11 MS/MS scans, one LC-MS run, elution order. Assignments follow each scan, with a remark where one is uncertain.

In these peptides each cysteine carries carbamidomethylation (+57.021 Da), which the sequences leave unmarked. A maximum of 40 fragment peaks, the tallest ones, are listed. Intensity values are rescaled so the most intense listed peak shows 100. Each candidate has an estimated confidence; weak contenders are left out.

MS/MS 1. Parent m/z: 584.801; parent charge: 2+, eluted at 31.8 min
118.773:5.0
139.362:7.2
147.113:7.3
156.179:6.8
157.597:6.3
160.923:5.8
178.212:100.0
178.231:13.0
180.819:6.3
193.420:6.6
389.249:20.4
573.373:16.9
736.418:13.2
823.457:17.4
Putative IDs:
  GSSNSYAIK(gg)K, probability 85%
Monoisotopic mass: 1167.5884 Da
Bond coverage: 4 of 9
Measured neutral mass: 1167.587 Da
Peak assignments:
118.773:5.0 <unknown>
139.362:7.2 <unknown>
147.113:7.3 <y(1)>
156.179:6.8 <unknown>
157.597:6.3 <unknown>
160.923:5.8 <unknown>
178.212:100.0 <unknown>
178.231:13.0 <unknown>
180.819:6.3 <unknown>
193.420:6.6 <unknown>
389.249:20.4 <y(2)>
573.373:16.9 <y(4)>
736.418:13.2 <unknown>
823.457:17.4 <y(6)>

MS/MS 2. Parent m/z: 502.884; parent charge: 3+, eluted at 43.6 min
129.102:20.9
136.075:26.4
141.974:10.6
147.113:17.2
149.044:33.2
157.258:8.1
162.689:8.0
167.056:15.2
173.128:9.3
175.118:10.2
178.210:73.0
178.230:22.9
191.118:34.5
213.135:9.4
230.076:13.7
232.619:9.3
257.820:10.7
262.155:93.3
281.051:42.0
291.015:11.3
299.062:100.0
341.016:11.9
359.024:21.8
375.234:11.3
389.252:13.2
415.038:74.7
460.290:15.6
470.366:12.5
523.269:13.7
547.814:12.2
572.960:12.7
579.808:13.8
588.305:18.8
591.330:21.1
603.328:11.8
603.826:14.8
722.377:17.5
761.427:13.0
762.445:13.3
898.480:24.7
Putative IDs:
  DNSTM(ox)GYMMAK(gg)K, probability 80%
  DNSTMGYM(ox)MAK(gg)K, probability 5%
Measured neutral mass: 1505.630 Da
Peak assignments, assuming the first:
129.102:20.9 <y(1)-H2O>
136.075:26.4 <imm Y>
141.974:10.6 <unknown>
147.113:17.2 <y(1)>
149.044:33.2 <unknown>
157.258:8.1 <unknown>
162.689:8.0 <unknown>
167.056:15.2 <unknown>
173.128:9.3 <unknown>
175.118:10.2 <unknown>
178.210:73.0 <unknown>
178.230:22.9 <unknown>
191.118:34.5 <unknown>
213.135:9.4 <unknown>
230.076:13.7 <b(2)>
232.619:9.3 <unknown>
257.820:10.7 <unknown>
262.155:93.3 <unknown>
281.051:42.0 <unknown>
291.015:11.3 <unknown>
299.062:100.0 <unknown>
341.016:11.9 <unknown>
359.024:21.8 <unknown>
375.234:11.3 <unknown>
389.252:13.2 <y(2)>
415.038:74.7 <unknown>
460.290:15.6 <y(3)>
470.366:12.5 <unknown>
523.269:13.7 <unknown>
547.814:12.2 <unknown>
572.960:12.7 <unknown>
579.808:13.8 <unknown>
588.305:18.8 <unknown>
591.330:21.1 <y(4)>
603.328:11.8 <unknown>
603.826:14.8 <unknown>
722.377:17.5 <y(5)>
761.427:13.0 <unknown>
762.445:13.3 <unknown>
898.480:24.7 <unknown>

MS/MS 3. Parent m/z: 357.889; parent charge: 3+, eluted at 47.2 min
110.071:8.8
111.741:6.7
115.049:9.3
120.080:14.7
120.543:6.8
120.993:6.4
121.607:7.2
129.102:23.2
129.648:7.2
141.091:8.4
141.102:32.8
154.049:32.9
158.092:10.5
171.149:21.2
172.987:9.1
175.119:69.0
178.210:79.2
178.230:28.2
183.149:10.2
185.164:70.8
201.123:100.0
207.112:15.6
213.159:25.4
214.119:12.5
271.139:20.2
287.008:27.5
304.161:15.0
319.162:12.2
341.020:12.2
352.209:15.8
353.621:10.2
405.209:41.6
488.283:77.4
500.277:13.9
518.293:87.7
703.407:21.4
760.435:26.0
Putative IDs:
  LVVK(gg)LTER, probability 99%
Monoisotopic mass: 1070.6448 Da
Bond coverage: 6 of 7
Measured neutral mass: 1070.645 Da
Peak assignments:
110.071:8.8 <unknown>
111.741:6.7 <unknown>
115.049:9.3 <unknown>
120.080:14.7 <unknown>
120.543:6.8 <unknown>
120.993:6.4 <unknown>
121.607:7.2 <unknown>
129.102:23.2 <unknown>
129.648:7.2 <unknown>
141.091:8.4 <unknown>
141.102:32.8 <unknown>
154.049:32.9 <unknown>
158.092:10.5 <y(1)-NH3>
171.149:21.2 <unknown>
172.987:9.1 <unknown>
175.119:69.0 <y(1)>
178.210:79.2 <unknown>
178.230:28.2 <unknown>
183.149:10.2 <unknown>
185.164:70.8 <a(2)>
201.123:100.0 <unknown>
207.112:15.6 <unknown>
213.159:25.4 <b(2)>
214.119:12.5 <unknown>
271.139:20.2 <unknown>
287.008:27.5 <unknown>
304.161:15.0 <y(2)>
319.162:12.2 <unknown>
341.020:12.2 <unknown>
352.209:15.8 <parent-NH3^3+>
353.621:10.2 <unknown>
405.209:41.6 <y(3)>
488.283:77.4 <unknown>
500.277:13.9 <y(4)-H2O>
518.293:87.7 <y(4)>
703.407:21.4 <unknown>
760.435:26.0 <y(5)>

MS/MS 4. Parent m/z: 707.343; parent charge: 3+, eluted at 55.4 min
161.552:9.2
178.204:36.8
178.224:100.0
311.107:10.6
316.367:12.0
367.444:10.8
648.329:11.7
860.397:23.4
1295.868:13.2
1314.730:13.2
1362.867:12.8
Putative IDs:
  ELASK(gg)QVQFDPDSPETSK, probability 60%
Measured neutral mass: 2119.007 Da
Peak assignments:
161.552:9.2 <unknown>
178.204:36.8 <unknown>
178.224:100.0 <unknown>
311.107:10.6 <unknown>
316.367:12.0 <unknown>
367.444:10.8 <unknown>
648.329:11.7 <y(6)>
860.397:23.4 <y(8)>
1295.868:13.2 <unknown>
1314.730:13.2 <unknown>
1362.867:12.8 <unknown>

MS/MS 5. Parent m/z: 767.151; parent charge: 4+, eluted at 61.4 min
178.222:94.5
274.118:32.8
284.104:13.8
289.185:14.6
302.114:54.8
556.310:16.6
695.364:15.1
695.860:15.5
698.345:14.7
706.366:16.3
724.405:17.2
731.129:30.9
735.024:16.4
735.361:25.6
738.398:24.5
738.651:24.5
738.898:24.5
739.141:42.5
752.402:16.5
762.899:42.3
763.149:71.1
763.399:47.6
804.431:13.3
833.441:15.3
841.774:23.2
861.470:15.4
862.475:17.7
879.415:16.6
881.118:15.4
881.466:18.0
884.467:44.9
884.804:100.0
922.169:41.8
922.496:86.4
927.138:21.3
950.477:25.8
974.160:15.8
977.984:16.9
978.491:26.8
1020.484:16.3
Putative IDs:
  DWIKDRVEQIK(gg)EYHHLHQAVHAAK, probability 60%
  DWIK(gg)DRVEQIKEYHHLHQAVHAAK, probability 30%
Measured neutral mass: 3064.575 Da
Peak assignments, assuming the first:
178.222:94.5 <unknown>
274.118:32.8 <a(2)>
284.104:13.8 <b(2)-H2O>
289.185:14.6 <y(3)>
302.114:54.8 <b(2)>
556.310:16.6 <y(10)^2+>
695.364:15.1 <unknown>
695.860:15.5 <unknown>
698.345:14.7 <unknown>
706.366:16.3 <y(12)^2+>
724.405:17.2 <y(7)>
731.129:30.9 <unknown>
735.024:16.4 <unknown>
735.361:25.6 <unknown>
738.398:24.5 <unknown>
738.651:24.5 <unknown>
738.898:24.5 <unknown>
739.141:42.5 <unknown>
752.402:16.5 <unknown>
762.899:42.3 <parent-NH3^4+>
763.149:71.1 <parent-NH3^4+ isotope>
763.399:47.6 <b(11)^2+>
804.431:13.3 <unknown>
833.441:15.3 <unknown>
841.774:23.2 <y(20)^3+>
861.470:15.4 <y(8)>
862.475:17.7 <unknown>
879.415:16.6 <unknown>
881.118:15.4 <unknown>
881.466:18.0 <unknown>
884.467:44.9 <y(21)^3+>
884.804:100.0 <y(21)^3+ isotope>
922.169:41.8 <y(22)^3+>
922.496:86.4 <y(22)^3+ isotope>
927.138:21.3 <unknown>
950.477:25.8 <unknown>
974.160:15.8 <unknown>
977.984:16.9 <b(14)^2+>
978.491:26.8 <b(14)^2+ isotope>
1020.484:16.3 <unknown>

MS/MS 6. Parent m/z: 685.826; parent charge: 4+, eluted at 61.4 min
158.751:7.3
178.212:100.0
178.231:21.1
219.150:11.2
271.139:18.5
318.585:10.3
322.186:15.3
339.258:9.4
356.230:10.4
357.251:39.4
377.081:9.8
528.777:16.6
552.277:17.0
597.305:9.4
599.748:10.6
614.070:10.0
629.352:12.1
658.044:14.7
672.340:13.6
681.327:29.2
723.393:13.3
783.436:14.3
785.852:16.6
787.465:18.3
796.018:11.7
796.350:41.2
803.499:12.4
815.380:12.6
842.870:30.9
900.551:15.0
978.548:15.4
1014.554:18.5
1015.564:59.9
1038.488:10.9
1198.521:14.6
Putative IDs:
  K(gg)LTALDYHNPAGFNCKDETEFR, probability 75%
  KLTALDYHNPAGFNCK(gg)DETEFR, probability 15%
Measured neutral mass: 2739.275 Da
Peak assignments, assuming the first:
158.751:7.3 <unknown>
178.212:100.0 <unknown>
178.231:21.1 <unknown>
219.150:11.2 <unknown>
271.139:18.5 <unknown>
318.585:10.3 <unknown>
322.186:15.3 <y(2)>
339.258:9.4 <unknown>
356.230:10.4 <b(2)>
357.251:39.4 <unknown>
377.081:9.8 <unknown>
528.777:16.6 <b(8)^2+>
552.277:17.0 <y(4)>
597.305:9.4 <unknown>
599.748:10.6 <unknown>
614.070:10.0 <unknown>
629.352:12.1 <unknown>
658.044:14.7 <unknown>
672.340:13.6 <unknown>
681.327:29.2 <y(5)>
723.393:13.3 <unknown>
783.436:14.3 <unknown>
785.852:16.6 <y(13)^2+>
787.465:18.3 <unknown>
796.018:11.7 <unknown>
796.350:41.2 <y(6)>
803.499:12.4 <unknown>
815.380:12.6 <unknown>
842.870:30.9 <y(14)^2+>
900.551:15.0 <unknown>
978.548:15.4 <unknown>
1014.554:18.5 <unknown>
1015.564:59.9 <unknown>
1038.488:10.9 <unknown>
1198.521:14.6 <y(9)>

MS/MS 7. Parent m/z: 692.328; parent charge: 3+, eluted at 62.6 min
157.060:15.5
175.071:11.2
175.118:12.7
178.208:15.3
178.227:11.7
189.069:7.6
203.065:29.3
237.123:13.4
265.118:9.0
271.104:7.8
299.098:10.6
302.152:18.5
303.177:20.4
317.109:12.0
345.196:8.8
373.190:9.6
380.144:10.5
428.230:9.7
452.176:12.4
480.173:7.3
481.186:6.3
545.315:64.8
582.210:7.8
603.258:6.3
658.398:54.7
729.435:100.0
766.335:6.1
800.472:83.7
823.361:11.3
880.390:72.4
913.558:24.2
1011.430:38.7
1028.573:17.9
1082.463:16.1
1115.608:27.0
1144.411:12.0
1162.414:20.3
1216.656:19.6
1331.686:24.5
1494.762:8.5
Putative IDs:
  SDGGYTYDTSDLAAIK(gg)QR, probability 99%
Monoisotopic mass: 2073.9603 Da
Bond coverage: 15 of 17
Measured neutral mass: 2073.962 Da
Peak assignments:
157.060:15.5 <unknown>
175.071:11.2 <a(2)>
175.118:12.7 <y(1)>
178.208:15.3 <unknown>
178.227:11.7 <unknown>
189.069:7.6 <unknown>
203.065:29.3 <b(2)>
237.123:13.4 <internal YT-CO>
265.118:9.0 <internal YT>
271.104:7.8 <unknown>
299.098:10.6 <b(4)-H2O>
302.152:18.5 <unknown>
303.177:20.4 <y(2)>
317.109:12.0 <b(4)>
345.196:8.8 <unknown>
373.190:9.6 <unknown>
380.144:10.5 <internal TYD>
428.230:9.7 <unknown>
452.176:12.4 <a(5)>
480.173:7.3 <b(5)>
481.186:6.3 <unknown>
545.315:64.8 <y(3)>
582.210:7.8 <unknown>
603.258:6.3 <unknown>
658.398:54.7 <y(4)>
729.435:100.0 <y(5)>
766.335:6.1 <unknown>
800.472:83.7 <y(6)>
823.361:11.3 <unknown>
880.390:72.4 <unknown>
913.558:24.2 <y(7)>
1011.430:38.7 <unknown>
1028.573:17.9 <y(8)>
1082.463:16.1 <unknown>
1115.608:27.0 <y(9)>
1144.411:12.0 <b(11)-H2O>
1162.414:20.3 <b(11)>
1216.656:19.6 <y(10)>
1331.686:24.5 <y(11)>
1494.762:8.5 <y(12)>

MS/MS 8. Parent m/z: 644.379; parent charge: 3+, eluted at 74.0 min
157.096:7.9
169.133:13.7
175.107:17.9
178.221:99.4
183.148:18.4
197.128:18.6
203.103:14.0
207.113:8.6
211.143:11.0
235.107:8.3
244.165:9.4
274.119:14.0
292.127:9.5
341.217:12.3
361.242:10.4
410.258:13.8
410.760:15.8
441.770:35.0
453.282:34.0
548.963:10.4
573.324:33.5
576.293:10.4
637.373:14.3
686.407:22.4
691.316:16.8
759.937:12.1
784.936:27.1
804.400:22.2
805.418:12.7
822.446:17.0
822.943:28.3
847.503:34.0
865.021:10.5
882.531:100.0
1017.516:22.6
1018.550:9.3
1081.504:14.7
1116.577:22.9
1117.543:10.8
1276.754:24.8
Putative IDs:
  TTPLK(gg)PSPLPVIPDTIK, probability 90%
Monoisotopic mass: 1930.1139 Da
Bond coverage: 6 of 16
Measured neutral mass: 1930.115 Da
Peak assignments:
157.096:7.9 <unknown>
169.133:13.7 <unknown>
175.107:17.9 <a(2)>
178.221:99.4 <unknown>
183.148:18.4 <unknown>
197.128:18.6 <unknown>
203.103:14.0 <b(2)>
207.113:8.6 <unknown>
211.143:11.0 <unknown>
235.107:8.3 <unknown>
244.165:9.4 <unknown>
274.119:14.0 <unknown>
292.127:9.5 <unknown>
341.217:12.3 <unknown>
361.242:10.4 <y(3)>
410.258:13.8 <unknown>
410.760:15.8 <unknown>
441.770:35.0 <y(8)^2+>
453.282:34.0 <internal PLK(gg)>
548.963:10.4 <unknown>
573.324:33.5 <y(5)>
576.293:10.4 <unknown>
637.373:14.3 <b(5)-H2O>
686.407:22.4 <y(6)>
691.316:16.8 <unknown>
759.937:12.1 <unknown>
784.936:27.1 <unknown>
804.400:22.2 <unknown>
805.418:12.7 <unknown>
822.446:17.0 <b(7)-NH3>
822.943:28.3 <unknown>
847.503:34.0 <unknown>
865.021:10.5 <y(15)^2+>
882.531:100.0 <y(8)>
1017.516:22.6 <unknown>
1018.550:9.3 <unknown>
1081.504:14.7 <unknown>
1116.577:22.9 <unknown>
1117.543:10.8 <unknown>
1276.754:24.8 <y(12)>

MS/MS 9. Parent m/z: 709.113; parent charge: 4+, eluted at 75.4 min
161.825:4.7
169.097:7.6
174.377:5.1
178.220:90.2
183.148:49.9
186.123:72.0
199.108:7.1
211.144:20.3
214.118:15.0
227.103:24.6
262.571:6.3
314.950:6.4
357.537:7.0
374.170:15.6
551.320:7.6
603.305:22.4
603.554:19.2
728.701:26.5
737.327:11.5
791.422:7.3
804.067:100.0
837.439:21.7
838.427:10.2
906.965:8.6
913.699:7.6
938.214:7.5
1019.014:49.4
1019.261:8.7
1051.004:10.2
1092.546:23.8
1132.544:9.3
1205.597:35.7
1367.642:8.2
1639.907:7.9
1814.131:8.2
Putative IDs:
  NVPLPEFPEHPFQEEHLK(gg)QLYK, probability 85%
  NVPLPEFPEHPFQEEHLKQLYK(gg), probability 5%
Monoisotopic mass: 2832.4235 Da
Bond coverage: 6 of 21
Measured neutral mass: 2832.423 Da
Peak assignments, assuming the first:
161.825:4.7 <unknown>
169.097:7.6 <unknown>
174.377:5.1 <unknown>
178.220:90.2 <unknown>
183.148:49.9 <internal PL-CO>
186.123:72.0 <a(2)>
199.108:7.1 <internal PE-CO>
211.144:20.3 <internal PL>
214.118:15.0 <b(2)>
227.103:24.6 <internal PE>
262.571:6.3 <unknown>
314.950:6.4 <unknown>
357.537:7.0 <unknown>
374.170:15.6 <internal PEF>
551.320:7.6 <y(4)>
603.305:22.4 <unknown>
603.554:19.2 <unknown>
728.701:26.5 <y(16)^3+>
737.327:11.5 <internal PEFPEH>
791.422:7.3 <unknown>
804.067:100.0 <y(18)^3+>
837.439:21.7 <y(12)^2+>
838.427:10.2 <unknown>
906.965:8.6 <unknown>
913.699:7.6 <unknown>
938.214:7.5 <unknown>
1019.014:49.4 <y(15)^2+>
1019.261:8.7 <unknown>
1051.004:10.2 <unknown>
1092.546:23.8 <y(16)^2+>
1132.544:9.3 <unknown>
1205.597:35.7 <y(18)^2+>
1367.642:8.2 <unknown>
1639.907:7.9 <unknown>
1814.131:8.2 <unknown>

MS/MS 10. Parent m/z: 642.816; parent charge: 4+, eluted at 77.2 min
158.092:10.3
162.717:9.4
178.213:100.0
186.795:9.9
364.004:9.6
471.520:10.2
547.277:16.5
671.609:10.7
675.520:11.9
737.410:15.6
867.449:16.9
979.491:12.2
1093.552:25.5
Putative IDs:
  NAENAIEALKEYEPEMGK(gg)VYR, probability 60%
Measured neutral mass: 2567.235 Da
Peak assignments:
158.092:10.3 <a(2)>
162.717:9.4 <unknown>
178.213:100.0 <unknown>
186.795:9.9 <unknown>
364.004:9.6 <unknown>
471.520:10.2 <unknown>
547.277:16.5 <y(8)^2+>
671.609:10.7 <unknown>
675.520:11.9 <unknown>
737.410:15.6 <unknown>
867.449:16.9 <y(6)>
979.491:12.2 <unknown>
1093.552:25.5 <y(8)>

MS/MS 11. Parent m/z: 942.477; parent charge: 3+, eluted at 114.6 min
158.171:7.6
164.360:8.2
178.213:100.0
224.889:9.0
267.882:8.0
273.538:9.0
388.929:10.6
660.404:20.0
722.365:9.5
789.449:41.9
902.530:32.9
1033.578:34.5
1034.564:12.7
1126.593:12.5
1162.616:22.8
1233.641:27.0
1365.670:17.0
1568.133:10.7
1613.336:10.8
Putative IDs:
  VGAGDSQLK(gg)GVSTFMAEMLETASILR, probability 90%
Monoisotopic mass: 2824.4099 Da
Bond coverage: 7 of 25
Measured neutral mass: 2824.409 Da
Peak assignments:
158.171:7.6 <unknown>
164.360:8.2 <unknown>
178.213:100.0 <unknown>
224.889:9.0 <unknown>
267.882:8.0 <unknown>
273.538:9.0 <unknown>
388.929:10.6 <unknown>
660.404:20.0 <y(6)>
722.365:9.5 <b(14)-H2O^2+>
789.449:41.9 <y(7)>
902.530:32.9 <y(8)>
1033.578:34.5 <y(9)>
1034.564:12.7 <unknown>
1126.593:12.5 <b(11)>
1162.616:22.8 <y(10)>
1233.641:27.0 <y(11)>
1365.670:17.0 <unknown>
1568.133:10.7 <unknown>
1613.336:10.8 <unknown>

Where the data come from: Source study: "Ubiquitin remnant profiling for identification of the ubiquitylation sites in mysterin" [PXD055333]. Source species: Homo sapiens. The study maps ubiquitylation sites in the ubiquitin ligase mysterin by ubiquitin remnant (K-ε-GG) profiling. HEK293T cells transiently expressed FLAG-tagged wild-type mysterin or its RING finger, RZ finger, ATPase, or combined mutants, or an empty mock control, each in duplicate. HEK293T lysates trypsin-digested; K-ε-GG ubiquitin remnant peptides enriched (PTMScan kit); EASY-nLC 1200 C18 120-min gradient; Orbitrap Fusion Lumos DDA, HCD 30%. The sample: strain: HEK293T; material: cells; genotype: mysterin RZ finger mutant (H4509A) overexpression; extract: K-ε-GG ubiquitin remnant peptide enrichment. Enzymatic digestion was performed using trypsin. Instrument: Orbitrap Fusion Lumos, HCD.